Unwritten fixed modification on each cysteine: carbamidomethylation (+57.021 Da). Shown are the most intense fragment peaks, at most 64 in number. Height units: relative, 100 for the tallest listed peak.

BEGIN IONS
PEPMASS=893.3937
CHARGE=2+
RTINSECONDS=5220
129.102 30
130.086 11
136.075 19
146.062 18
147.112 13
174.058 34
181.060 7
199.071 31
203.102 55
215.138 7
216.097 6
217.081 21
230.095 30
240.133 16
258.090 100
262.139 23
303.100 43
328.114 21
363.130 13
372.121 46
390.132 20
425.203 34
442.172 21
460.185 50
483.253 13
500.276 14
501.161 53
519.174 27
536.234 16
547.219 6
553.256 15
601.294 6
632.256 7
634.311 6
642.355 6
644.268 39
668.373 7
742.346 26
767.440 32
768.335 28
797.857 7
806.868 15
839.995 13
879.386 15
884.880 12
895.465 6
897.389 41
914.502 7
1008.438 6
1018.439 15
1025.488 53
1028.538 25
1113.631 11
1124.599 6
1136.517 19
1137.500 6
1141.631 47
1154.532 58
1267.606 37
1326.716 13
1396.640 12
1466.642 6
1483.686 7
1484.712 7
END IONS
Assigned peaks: 147.112 y1, 262.139 y2, 425.203 y3, 553.256 y4, 897.389 y7, 1025.488 y8, 1154.532 y9, 1267.606 y10, 634.311 y10^2, 1396.640 y11, 1483.686 y12, 742.346 y12^2, 806.868 y13^2, 174.058 b1, 303.100 b2, 390.132 b3, 519.174 b4, 632.256 b5, 1018.439 b8, 129.102 y1-18, 130.086 y1-17, 536.234 y4-17, 879.386 y7-18, 1136.517 y9-18, 1137.500 y9-17, 797.857 y13-18^2, 372.121 b3-18, 501.161 b4-18, 146.062 a1, 884.880 prec-17^2, 199.071 ES-18 internal, 216.097 SQ internal, 217.081 ES internal, 136.075 Y immonium
Putative peptide: (+42.01)-MESEIEKESQQYDK
Estimated confidence: 0.99
Mods: acetylation on the N-terminus | Elemental formula: C74H116N18O31S | Matched intensity: 56% | Bonds covered: 12 of 13 | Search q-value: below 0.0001 | Source protein: protein-tyrosine-phosphatase (MEDL_45482, A0A8S3TGL1) | Species: Mytilus edulis | Observed mass: 1784.773 Da | Stretches of unproven order: S9-Q10

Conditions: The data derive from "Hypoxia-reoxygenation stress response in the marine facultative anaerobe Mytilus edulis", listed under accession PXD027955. Sample source (organism): Mytilus edulis. Sample conditions: material: digestive gland mitochondria; extract: phosphoprotein enrichment; treatment: normoxic control. Proteins were subjected to digestion with trypsin. Acquisition was done on Q Exactive.